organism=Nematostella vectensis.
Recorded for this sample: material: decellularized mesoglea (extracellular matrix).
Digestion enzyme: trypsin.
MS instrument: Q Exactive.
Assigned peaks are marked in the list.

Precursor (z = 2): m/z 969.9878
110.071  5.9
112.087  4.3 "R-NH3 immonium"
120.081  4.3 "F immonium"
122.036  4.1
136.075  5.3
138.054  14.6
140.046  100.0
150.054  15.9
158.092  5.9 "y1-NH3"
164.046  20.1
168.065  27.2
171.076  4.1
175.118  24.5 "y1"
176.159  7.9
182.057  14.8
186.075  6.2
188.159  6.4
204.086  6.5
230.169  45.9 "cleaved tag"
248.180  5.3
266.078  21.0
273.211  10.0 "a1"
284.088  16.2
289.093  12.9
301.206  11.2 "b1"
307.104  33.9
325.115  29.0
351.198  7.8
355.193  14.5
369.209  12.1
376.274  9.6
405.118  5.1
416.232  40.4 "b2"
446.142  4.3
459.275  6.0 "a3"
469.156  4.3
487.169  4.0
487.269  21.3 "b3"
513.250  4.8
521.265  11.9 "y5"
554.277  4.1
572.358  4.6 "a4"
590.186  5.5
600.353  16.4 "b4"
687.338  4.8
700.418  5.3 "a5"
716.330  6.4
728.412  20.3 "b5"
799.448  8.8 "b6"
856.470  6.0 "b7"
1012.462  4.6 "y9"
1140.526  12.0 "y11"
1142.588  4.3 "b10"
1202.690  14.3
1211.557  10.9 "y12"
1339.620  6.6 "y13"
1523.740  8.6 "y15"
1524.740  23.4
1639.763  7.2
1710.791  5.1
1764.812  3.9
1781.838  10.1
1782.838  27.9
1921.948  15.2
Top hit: (+229.16)-ADALQAGASQFETSASR
Confidence: high, 99%
PTMs: a TMT 6/10/11-plex tag on the N-terminus
Elemental formula: C78[13C]4H132N23[15N]O30
Bond coverage: 11 of 16
Protein match: V-SNARE coiled-coil homology domain-containing protein (NEMVEDRAFT_v1g57994, A7S1M0)
Location: 41-57
Order taken from the database: S9-Q10, F11-E12, T13-S16